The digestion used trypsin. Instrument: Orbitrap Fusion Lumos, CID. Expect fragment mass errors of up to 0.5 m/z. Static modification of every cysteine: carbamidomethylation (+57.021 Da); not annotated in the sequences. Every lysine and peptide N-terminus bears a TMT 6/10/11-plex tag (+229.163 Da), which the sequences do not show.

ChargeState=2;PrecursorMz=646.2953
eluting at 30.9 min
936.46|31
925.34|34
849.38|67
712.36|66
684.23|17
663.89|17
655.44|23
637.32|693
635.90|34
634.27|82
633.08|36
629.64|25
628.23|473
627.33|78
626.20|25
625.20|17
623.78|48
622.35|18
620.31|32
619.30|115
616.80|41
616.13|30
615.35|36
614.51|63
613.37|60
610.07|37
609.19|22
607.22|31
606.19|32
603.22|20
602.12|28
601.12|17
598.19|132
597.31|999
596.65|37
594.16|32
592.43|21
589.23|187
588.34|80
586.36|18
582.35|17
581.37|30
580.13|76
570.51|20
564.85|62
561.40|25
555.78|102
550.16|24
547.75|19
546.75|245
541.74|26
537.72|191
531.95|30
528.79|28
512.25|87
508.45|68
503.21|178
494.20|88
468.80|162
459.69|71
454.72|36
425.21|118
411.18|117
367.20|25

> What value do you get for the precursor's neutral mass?
1290.576 Da, the result of (m/z minus 1.00728) times 2.

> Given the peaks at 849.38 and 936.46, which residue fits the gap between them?
The two peaks differ by 87.08; this matches serine (S), residue mass 87.03.

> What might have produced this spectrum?
HGSGSGHSSSY
Assignment confidence: very strong, 99%

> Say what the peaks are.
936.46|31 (b8)
925.34|34 (y10)
849.38|67 (b7)
712.36|66 (b6)
684.23|17 (?)
663.89|17 (?)
655.44|23 (b5)
637.32|693 (?)
635.90|34 (?)
634.27|82 (?)
633.08|36 (?)
629.64|25 (?)
628.23|473 (?)
627.33|78 (?)
626.20|25 (?)
625.20|17 (?)
623.78|48 (?)
622.35|18 (?)
620.31|32 (y6-H2O isotope)
619.30|115 (y6-H2O)
616.80|41 (?)
616.13|30 (?)
615.35|36 (?)
614.51|63 (?)
613.37|60 (?)
610.07|37 (?)
609.19|22 (?)
607.22|31 (?)
606.19|32 (?)
603.22|20 (?)
602.12|28 (?)
601.12|17 (?)
598.19|132 (?)
597.31|999 (?)
596.65|37 (?)
594.16|32 (?)
592.43|21 (?)
589.23|187 (?)
588.34|80 (?)
586.36|18 (?)
582.35|17 (?)
581.37|30 (?)
580.13|76 (y5)
570.51|20 (?)
564.85|62 (?)
561.40|25 (?)
555.78|102 (b10^2+)
550.16|24 (?)
547.75|19 (?)
546.75|245 (?)
541.74|26 (?)
537.72|191 (?)
531.95|30 (?)
528.79|28 (?)
512.25|87 (b9^2+)
508.45|68 (?)
503.21|178 (?)
494.20|88 (?)
468.80|162 (b8^2+)
459.69|71 (?)
454.72|36 (?)
425.21|118 (y4-H2O or b7^2+)
411.18|117 (?)
367.20|25 (b1)

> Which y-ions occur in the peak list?
y5 and y10.

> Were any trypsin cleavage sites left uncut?
No missed sites.

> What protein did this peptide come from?
Hornerin (HRNR, Q86YZ3, Homo sapiens), residues 947 to 957.

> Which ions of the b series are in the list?
b1, b5, b6, b7, b8, b9 and b10.